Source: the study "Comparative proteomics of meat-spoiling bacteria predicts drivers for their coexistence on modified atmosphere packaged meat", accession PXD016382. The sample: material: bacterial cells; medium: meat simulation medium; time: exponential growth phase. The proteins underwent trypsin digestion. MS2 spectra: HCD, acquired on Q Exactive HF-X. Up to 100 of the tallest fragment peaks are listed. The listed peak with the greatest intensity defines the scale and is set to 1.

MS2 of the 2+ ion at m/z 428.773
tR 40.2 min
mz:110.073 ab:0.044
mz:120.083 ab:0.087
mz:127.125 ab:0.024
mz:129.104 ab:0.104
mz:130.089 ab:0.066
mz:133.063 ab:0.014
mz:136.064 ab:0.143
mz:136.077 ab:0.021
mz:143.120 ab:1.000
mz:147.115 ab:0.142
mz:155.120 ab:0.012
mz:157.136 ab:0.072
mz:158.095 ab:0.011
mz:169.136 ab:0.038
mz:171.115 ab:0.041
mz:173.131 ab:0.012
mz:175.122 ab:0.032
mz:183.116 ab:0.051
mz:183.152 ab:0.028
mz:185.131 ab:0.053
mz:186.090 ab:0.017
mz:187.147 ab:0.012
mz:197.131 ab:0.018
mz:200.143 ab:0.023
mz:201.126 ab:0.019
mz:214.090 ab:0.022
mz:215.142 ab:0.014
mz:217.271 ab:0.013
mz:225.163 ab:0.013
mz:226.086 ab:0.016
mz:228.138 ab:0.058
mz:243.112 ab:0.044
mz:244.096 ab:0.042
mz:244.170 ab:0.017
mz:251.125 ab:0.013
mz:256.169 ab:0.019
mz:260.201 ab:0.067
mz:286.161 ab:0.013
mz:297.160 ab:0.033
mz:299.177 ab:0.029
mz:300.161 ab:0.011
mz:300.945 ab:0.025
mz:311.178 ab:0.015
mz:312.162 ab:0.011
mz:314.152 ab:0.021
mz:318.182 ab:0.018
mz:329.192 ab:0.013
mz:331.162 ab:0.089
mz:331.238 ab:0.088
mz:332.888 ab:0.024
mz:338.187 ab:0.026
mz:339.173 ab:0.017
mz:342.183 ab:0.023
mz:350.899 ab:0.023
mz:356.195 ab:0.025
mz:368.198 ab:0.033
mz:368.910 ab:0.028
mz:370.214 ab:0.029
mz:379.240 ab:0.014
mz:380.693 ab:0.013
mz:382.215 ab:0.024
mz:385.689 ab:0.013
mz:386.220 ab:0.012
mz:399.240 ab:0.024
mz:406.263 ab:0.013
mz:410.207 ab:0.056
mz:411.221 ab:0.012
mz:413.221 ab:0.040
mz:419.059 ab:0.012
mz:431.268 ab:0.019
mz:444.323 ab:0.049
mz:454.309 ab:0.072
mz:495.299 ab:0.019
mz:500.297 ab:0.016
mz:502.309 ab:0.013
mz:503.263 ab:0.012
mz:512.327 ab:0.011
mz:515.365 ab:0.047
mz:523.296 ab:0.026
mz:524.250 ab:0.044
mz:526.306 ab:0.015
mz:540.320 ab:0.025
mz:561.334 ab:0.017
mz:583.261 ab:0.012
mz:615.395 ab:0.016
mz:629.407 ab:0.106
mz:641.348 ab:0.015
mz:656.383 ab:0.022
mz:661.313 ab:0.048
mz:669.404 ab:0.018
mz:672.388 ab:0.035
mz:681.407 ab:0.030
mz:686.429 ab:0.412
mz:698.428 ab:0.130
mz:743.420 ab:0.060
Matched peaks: 147.12 y(1) +K, 260.20 y(2) +L, 331.24 y(3) +A, 444.32 y(4) +L, 515.37 y(5) +A, 629.41 y(6) +N, 686.43 y(7) +G, 171.12 b(1) +[+57.0215]-I, 228.14 b(2) +G, 342.18 b(3) +N, 413.22 b(4) +A, 526.31 b(5) +L, 129.10 y(1)-18, 130.09 y(1)-17, 669.40 y(7)-17, 143.12 a(1), 200.14 a(2), 157.14 internal AL-28, 158.10 internal NA-28, 185.13 internal AL, 186.09 internal NA, 243.11 internal GNA, 256.17 internal ALA, 299.18 internal NAL, 356.20 internal GNAL, 370.21 internal NALA
What it could be:
#1 [+57.0215]-IGNALALK (good, 85%)
#2 another sequence or form (speculative, 15%)
Modified residues: carbamidomethylation on the N-terminus
Formula: C38H69N11O11
Calculated monoisotopic mass: 855.5178 Da
Matched intensity: 57%
Backbone bonds with an ion: 7 of 7
Neutral mass: 855.531 Da